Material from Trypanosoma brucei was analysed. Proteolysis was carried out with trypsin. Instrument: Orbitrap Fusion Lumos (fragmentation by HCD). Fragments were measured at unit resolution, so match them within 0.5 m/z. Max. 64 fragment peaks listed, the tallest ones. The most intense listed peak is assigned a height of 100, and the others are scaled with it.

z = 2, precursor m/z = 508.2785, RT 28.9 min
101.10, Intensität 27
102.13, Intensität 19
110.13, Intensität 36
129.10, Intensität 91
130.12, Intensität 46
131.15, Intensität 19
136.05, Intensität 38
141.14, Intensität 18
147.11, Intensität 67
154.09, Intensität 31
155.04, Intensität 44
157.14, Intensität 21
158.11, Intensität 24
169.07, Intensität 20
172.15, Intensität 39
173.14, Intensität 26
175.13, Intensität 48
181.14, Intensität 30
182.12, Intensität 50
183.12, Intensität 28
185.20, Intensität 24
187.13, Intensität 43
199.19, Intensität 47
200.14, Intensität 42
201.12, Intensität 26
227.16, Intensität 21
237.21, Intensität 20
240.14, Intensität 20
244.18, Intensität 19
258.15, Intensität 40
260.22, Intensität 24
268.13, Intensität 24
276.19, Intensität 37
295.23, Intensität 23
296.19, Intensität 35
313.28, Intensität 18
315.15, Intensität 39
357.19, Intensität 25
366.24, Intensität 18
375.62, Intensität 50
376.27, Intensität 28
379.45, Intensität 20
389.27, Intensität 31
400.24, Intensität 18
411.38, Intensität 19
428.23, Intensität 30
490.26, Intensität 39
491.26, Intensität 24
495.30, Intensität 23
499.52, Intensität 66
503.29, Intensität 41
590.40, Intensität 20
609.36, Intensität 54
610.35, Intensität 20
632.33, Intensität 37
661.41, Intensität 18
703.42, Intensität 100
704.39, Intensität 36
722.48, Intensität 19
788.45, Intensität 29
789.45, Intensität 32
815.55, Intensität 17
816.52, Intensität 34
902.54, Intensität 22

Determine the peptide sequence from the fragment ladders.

Precursor: m/z 508.2785; charge: 2+; neutral mass: 1014.542 Da.

Series: y; read from: C-terminus; start: water plus a proton (19.018):
y1 147.11: +128.09 = K/Q
y2 276.19: +129.08 = E
y3 389.27: +113.08 = L/I
y4 503.29: +114.02 = N
y5 632.33: +129.04 = E
y6 703.42: +71.09 = A
y7 816.52: +113.10 = L/I
From the last y ion to the intact peptide (MH+): 199.03 = maybe A + K/Q; order not shown

Sequence with mass gaps: [199.03 Da]LAENLE(K/Q). Read L as L or I.

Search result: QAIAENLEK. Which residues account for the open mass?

QA accounts for the 199.03 gap (calc. 199.096).
Calculated mass 1014.535 Da; observed 1014.542 Da.

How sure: 0.99
Annotated peaks: 101.10: a1, 129.10: y1-H2O, 147.11: y1, 172.15: a2, 182.12: b2-H2O, 276.19: y2, 295.23: b3-H2O, 296.19: b3-NH3, 313.28: b3, 366.24: b4-H2O, 389.27: y3, 495.30: b5-H2O, 499.52: prec-H2O++, 503.29: y4, 609.36: b6-H2O, 632.33: y5, 703.42: y6, 704.39: y6 13C, 722.48: b7-H2O, 816.52: y7